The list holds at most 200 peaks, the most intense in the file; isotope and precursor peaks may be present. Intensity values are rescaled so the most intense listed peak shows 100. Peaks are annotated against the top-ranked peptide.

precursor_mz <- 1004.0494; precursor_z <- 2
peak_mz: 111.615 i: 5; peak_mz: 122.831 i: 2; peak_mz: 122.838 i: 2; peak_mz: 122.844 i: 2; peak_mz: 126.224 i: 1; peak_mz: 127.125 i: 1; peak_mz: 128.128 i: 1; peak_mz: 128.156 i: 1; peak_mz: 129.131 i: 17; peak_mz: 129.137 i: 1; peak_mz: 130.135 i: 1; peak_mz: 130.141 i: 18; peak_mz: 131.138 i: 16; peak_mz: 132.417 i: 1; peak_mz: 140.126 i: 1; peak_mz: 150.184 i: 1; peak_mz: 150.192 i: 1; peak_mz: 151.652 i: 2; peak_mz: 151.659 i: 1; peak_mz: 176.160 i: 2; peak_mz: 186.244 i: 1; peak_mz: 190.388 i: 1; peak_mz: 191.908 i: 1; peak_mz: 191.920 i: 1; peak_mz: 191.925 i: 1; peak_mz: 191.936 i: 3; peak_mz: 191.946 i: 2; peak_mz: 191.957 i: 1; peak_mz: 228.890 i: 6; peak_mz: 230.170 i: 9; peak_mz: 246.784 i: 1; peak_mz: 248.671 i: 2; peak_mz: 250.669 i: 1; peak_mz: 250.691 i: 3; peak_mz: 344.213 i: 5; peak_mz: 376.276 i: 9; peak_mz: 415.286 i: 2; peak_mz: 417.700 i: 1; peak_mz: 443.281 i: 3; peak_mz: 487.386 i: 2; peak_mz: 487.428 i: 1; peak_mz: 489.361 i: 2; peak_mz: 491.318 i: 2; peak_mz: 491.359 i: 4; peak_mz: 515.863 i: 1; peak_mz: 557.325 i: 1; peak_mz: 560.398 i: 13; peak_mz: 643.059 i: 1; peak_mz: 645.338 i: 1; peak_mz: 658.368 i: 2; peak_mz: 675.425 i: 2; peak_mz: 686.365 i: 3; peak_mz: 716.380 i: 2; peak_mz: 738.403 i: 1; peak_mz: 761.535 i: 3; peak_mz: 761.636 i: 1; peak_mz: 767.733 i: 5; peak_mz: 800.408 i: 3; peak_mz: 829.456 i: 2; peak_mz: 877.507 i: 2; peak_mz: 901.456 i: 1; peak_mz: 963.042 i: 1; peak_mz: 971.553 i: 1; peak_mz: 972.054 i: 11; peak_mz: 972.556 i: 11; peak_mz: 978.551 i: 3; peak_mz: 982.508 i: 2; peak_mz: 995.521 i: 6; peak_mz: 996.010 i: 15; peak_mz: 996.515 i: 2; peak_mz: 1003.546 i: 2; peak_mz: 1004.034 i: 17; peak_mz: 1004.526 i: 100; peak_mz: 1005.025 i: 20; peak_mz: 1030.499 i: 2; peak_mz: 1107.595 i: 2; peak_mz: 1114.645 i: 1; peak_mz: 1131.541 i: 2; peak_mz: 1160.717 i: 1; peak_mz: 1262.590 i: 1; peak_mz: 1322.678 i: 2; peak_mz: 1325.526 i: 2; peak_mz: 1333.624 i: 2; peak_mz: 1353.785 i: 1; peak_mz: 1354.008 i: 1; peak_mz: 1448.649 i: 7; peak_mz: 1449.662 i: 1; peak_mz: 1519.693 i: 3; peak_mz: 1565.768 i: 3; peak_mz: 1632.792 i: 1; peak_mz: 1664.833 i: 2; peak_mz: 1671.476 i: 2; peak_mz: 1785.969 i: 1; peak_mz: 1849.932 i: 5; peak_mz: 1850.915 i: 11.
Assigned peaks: 127.13 reporter, 128.13 reporter, 129.13 reporter, 129.14 reporter, 130.14 reporter, 130.14 reporter, 131.14 reporter, 230.17 tag ion, 376.28 y1, 645.34 b4, 716.38 b5, 738.40 y5, 829.46 b6, 971.55 b8, 972.05 p-CH4SO++, 972.56 p-CH4SO++ 13C, 995.52 p-NH3++, 1107.60 y9, 1114.65 y10-CH4SO
Rank 1: (+229.16)-DQATAIAAQAVM(+15.99)GSAK(+229.16)
Reliability: fairly confident, 90%
Competing matches: -
Mods: a TMT 6/10/11-plex tag on the N-terminus, oxidation on M12 and a TMT 6/10/11-plex tag on K16
Calculated mass: 2006.0872 Da
Precursor error: -1.5 ppm
Bond coverage: 7 of 15
Protein match: Pyrroline-5-carboxylate reductase (proC, A0AAX0K234)
Organism: Lacticaseibacillus rhamnosus
Residues the ladder does not order: D1-T4, Q9-V11, M12-A15

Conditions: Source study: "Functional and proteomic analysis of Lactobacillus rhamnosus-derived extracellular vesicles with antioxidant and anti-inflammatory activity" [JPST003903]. Sample: Lacticaseibacillus rhamnosus. Sample conditions: strain: BS-Pro-8 (KCTC 15876BP); material: bacterial vesicles (extracellular vesicles and cell-derived vesicles, pooled); method: TMT 6-plex, nano-LC C18, Orbitrap Exploris 480; tmt channels: extracellular vesicles and cell-derived vesicles. Enzymatic digestion was performed using trypsin. Fragmentation | HCD.